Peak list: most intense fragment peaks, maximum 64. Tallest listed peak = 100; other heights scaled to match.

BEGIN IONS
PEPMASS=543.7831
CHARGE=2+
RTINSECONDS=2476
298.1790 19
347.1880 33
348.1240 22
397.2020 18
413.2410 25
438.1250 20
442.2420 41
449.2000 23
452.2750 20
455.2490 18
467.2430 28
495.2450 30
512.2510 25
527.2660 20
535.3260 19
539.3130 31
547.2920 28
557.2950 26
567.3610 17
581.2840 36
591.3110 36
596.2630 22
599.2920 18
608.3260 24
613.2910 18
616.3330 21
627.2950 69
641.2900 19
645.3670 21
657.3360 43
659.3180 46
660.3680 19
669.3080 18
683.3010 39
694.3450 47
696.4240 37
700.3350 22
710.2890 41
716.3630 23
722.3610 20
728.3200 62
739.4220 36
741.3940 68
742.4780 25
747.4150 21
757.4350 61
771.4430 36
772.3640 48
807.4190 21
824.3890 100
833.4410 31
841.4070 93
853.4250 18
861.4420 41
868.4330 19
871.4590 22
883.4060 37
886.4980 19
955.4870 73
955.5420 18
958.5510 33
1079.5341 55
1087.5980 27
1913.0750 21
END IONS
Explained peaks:
- 347.1880: y3
- 547.2920: y5
- 599.2920: a6
- 627.2950: b6
- 660.3680: y6
- 722.3610: b7-H2O
- 739.4220: y7-H2O
- 757.4350: y7
- 868.4330: b8
- 886.4980: y8
- 955.4870: b9
Top candidate: AEEPLSIQSL
Confidence: 99%
Modified residues: none; Molecular formula: C47H79N11O18; Monoisotopic mass: 1085.5605 Da; Bond coverage: 8 of 9; Protein match: BBSome complex member BBS1 (BBS1, Q8NFJ9); Stretches of unproven order: A1-E2

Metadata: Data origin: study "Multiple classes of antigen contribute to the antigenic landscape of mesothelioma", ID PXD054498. Source organism: Homo sapiens. The sample: material: pleural effusion cells; clinical group: epithelioid malignant pleural mesothelioma; extract: HLA class I peptides (W6/32 immunoprecipitation). The samples were not digested with a protease. Spectrometer: Bruker Daltonics timsTOF series.